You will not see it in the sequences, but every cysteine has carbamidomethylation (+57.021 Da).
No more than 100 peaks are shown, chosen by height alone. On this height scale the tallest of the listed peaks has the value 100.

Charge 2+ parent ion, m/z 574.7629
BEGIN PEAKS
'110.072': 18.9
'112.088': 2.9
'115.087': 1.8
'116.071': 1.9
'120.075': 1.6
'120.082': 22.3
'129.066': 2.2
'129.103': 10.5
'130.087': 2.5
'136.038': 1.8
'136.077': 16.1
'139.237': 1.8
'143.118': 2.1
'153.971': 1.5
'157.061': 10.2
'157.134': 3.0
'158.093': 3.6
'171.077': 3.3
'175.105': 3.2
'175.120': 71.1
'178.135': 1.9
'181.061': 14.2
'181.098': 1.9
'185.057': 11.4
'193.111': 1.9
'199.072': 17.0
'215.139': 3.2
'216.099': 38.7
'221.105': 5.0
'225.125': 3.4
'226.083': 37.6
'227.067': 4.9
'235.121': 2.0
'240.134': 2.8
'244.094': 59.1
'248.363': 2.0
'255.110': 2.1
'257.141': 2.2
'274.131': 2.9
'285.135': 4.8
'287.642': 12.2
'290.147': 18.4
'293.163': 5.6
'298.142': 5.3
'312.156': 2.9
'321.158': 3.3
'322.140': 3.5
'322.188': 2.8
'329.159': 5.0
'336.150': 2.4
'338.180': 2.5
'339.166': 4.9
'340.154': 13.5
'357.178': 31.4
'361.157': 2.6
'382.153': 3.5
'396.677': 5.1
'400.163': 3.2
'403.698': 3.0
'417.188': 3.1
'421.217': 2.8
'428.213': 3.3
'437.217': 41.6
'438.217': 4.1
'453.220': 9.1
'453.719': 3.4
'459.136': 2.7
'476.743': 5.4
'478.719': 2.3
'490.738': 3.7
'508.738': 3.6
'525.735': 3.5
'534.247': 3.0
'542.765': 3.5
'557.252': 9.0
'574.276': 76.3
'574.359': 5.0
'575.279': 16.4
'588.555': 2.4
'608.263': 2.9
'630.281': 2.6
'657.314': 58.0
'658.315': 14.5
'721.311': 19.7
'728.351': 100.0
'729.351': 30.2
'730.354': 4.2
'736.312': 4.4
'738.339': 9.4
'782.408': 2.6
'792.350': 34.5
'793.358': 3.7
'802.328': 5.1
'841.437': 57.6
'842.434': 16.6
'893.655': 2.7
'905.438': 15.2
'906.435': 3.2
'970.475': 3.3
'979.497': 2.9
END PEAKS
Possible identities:
#1 NELAM[Oxidation]HFDR (99%)
Elemental formula: C48H73N15O16S
Intensity explained: 71%
Bonds covered: 7 of 8
Source protein: TBC1 domain family member 25 (TBC1D25, Q3MII6)
Measured neutral mass: 1147.511 Da
Interpreted peaks: 728.35 y6-CH4SO | 175.12 y1 | 244.09 b2 | 657.31 y5-CH4SO | 841.44 y7-CH4SO | 437.22 y3 | 216.10 a2 | 226.08 b2-H2O | 792.35 y6 | 357.18 b3 | 729.35 y6-CH4SO isotope | 120.08 imm F | 721.31 y5 | 110.07 imm H | 290.15 y2 | 842.43 y7-CH4SO isotope | 905.44 y7 | 658.32 y5-CH4SO isotope | 340.15 b3-NH3 | 287.64 y4^2+ | 453.22 y7^2+ | 557.25 y4-NH3 | 396.68 y6^2+ | 329.16 y5-CH4SO^2+ | 339.17 b3-H2O | 227.07 b2-NH3 | 285.14 int. HF | 730.35 y6-CH4SO 2nd isotope | 438.22 y3 isotope | 793.36 y6 isotope | 508.74 y8-H2O^2+ | 158.09 y1-NH3 | 542.77 parent-CH4SO^2+ | 453.72 y7^2+ isotope | 970.48 y8-CH4SO | 428.21 b4 | 906.44 y7 isotope | 400.16 int. HFD | 112.09 imm R-NH3 | 361.16 y5^2+ | 257.14 int. HF-CO

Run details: This sample is of Homo sapiens origin. The fragmentation method was HCD.